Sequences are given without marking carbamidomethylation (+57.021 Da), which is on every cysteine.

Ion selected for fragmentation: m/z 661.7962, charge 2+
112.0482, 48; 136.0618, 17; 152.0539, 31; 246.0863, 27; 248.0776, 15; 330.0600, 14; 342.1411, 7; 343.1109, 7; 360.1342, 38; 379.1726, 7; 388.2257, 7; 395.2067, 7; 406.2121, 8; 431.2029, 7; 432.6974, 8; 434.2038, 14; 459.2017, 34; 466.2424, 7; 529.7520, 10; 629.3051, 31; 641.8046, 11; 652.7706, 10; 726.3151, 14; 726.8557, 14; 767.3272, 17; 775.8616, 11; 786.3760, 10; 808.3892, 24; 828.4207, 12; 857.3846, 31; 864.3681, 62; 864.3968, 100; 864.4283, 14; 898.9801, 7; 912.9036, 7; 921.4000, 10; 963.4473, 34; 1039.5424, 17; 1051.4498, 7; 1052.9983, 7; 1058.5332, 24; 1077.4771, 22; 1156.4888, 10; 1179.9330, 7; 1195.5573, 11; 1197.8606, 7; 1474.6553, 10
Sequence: NMNVPGEDQYR - 0.99
Elemental formula: C54H83N17O20S; Theoretical neutral mass: 1321.5721 Da; Intensity explained: 35%; Bond coverage: 5 of 10; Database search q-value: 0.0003; Source protein: Alkyl hydroperoxide reductase subunit F (ahpF, P35340); Species: Escherichia coli; Stretches of unproven order: N1-M2, G6-D8, Q9-R11
Fragment annotation:
466.2424 y3
767.3272 y6
864.3968 y7
432.6974 y7(2+)
963.4473 y8
1077.4771 y9
246.0863 b2
360.1342 b3
459.2017 b4
343.1109 b3-NH3

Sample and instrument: The sample under study is from Escherichia coli. Sample conditions: extract: phosphopeptide enrichment. Proteolysis: trypsin. The instrument was TripleTOF 5600.